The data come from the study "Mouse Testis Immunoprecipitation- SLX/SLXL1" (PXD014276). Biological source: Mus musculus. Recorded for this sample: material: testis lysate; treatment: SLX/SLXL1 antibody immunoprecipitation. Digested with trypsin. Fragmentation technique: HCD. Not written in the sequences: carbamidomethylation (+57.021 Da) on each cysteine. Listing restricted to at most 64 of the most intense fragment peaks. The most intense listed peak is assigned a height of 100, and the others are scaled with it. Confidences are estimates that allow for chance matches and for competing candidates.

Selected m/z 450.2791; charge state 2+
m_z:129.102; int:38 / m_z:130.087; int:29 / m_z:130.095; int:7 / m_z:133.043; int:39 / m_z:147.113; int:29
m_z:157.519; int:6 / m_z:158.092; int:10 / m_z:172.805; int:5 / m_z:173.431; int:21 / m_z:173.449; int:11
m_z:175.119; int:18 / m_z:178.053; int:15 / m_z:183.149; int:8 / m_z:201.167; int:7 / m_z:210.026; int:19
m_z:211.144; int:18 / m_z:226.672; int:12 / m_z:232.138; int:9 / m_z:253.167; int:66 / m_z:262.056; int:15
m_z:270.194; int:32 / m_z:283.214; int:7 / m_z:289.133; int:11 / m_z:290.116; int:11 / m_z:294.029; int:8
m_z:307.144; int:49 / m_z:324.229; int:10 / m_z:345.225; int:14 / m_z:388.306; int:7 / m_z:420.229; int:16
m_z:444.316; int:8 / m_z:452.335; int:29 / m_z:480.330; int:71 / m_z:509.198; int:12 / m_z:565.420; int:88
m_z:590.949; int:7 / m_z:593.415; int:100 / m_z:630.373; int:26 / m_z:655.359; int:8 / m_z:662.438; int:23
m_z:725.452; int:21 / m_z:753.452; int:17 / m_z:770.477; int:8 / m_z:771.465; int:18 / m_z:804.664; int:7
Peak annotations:
m/z 147.11: y1
m/z 307.14: y2
m/z 420.23: y3
m/z 630.37: y5
m/z 270.19: b2
m/z 480.33: b4
m/z 593.42: b5
m/z 753.45: b6
m/z 129.10: y1-H2O
m/z 130.09: y1-NH3
m/z 289.13: y2-H2O
m/z 290.12: y2-NH3
m/z 253.17: b2-NH3
m/z 452.34: a4
m/z 565.42: a5
m/z 725.45: a6
m/z 183.15: int(PL-CO)
m/z 211.14: int(PL)
m/z 324.23: int(PLL)
m/z 133.04: imm C(cam)
Likeliest peptide: IRPLLCK
Confidence: probable, 95%
Lower-ranked matches: -
Chemical formula: C40H74N12O9S
Mass error: +1.6 ppm
Cleavages seen: 4 of 6
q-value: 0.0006
Source protein: Kinesin-like protein KIF27 (Kif27, Q7M6Z4)
Protein positions: 12-18
Residues the ladder does not order: I1-R2, P3-L4